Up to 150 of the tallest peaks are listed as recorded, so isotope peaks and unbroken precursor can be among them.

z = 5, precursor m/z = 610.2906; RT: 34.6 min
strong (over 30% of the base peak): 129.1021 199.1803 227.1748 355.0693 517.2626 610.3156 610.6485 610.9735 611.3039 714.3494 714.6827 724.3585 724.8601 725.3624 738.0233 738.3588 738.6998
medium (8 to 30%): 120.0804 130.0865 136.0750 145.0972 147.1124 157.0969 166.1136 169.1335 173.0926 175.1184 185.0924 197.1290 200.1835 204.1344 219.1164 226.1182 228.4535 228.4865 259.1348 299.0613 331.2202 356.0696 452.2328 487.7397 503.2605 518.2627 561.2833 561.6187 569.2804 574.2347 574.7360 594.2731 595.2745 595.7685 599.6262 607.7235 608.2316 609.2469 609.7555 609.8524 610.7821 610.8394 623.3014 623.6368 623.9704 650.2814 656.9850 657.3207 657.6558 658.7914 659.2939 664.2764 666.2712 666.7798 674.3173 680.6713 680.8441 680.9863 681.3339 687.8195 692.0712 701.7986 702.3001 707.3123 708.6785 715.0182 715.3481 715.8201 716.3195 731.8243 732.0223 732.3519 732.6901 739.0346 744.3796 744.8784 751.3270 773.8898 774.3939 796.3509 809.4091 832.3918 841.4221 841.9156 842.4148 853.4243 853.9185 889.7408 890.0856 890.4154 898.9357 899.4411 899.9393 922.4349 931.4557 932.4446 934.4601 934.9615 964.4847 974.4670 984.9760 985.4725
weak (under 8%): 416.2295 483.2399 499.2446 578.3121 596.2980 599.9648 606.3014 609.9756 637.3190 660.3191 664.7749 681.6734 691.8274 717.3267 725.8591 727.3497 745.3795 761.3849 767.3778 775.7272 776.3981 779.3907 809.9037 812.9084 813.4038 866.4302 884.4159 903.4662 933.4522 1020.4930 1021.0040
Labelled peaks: 147.1124: y1, 204.1344: y2, 517.2626: y5, 259.1348: y5^2, 416.2295: y8^2, 637.3190: y12^2, 680.8441: y13^2, 724.3585: y14^2, 483.2399: y14^3, 773.8898: y15^2, 809.4091: y16^2, 866.4302: y17^2, 889.7408: y25^3, 197.1290: b2, 594.2731: b11^2, 658.7914: b12^2, 715.8201: b13^2, 751.3270: b14^2, 129.1021: y1-H2O, 130.0865: y1-NH3, 499.2446: y5-H2O, 922.4349: y18-NH3^2, 650.2814: b12-NH3^2, 707.3123: b13-NH3^2, 169.1335: a2, 518.2627: y5 13C, 659.2939: b12^2 13C, 716.3195: b13^2 13C, 724.8601: y14^2 13C, 725.3624: y14^2 13C2, 725.8591: y14^2 13C3, 774.3939: y15^2 13C, 809.9037: y16^2 13C
What it could be:
1) VPSPPDEHQEAENAVSSGNRDSKVPSEGK | 0.90
Mods: none
Calculated monoisotopic mass: 3046.4228 Da
Precursor error: -2.0 ppm
Cleavages seen: 13 of 28
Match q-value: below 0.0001
From protein: Nucleolar and spindle-associated protein 1 (NUSAP1, Q9BXS6)
Position in protein: 133-161
Residues the ladder does not order: V1-P2, S3-P4, P5-A11, G18-D21, S22-V24, P25-E27

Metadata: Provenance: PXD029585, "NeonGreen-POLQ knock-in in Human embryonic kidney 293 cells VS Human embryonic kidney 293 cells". The analysed material came from Homo sapiens. Nuclear extracts (5 mg) immunoprecipitated with mNeonGreen-Trap magnetic agarose beads, on-bead trypsin/LysC digestion, C18 StageTip desalting; label-free nanoLC-MS/MS on Orbitrap Exploris 480. Experimental condition: strain: HEK-293T; material: nuclear extract; extract: mNeonGreen-Trap immunoprecipitation. Protease: trypsin. The spectra come from Orbitrap Exploris 480, and fragmentation was by HCD.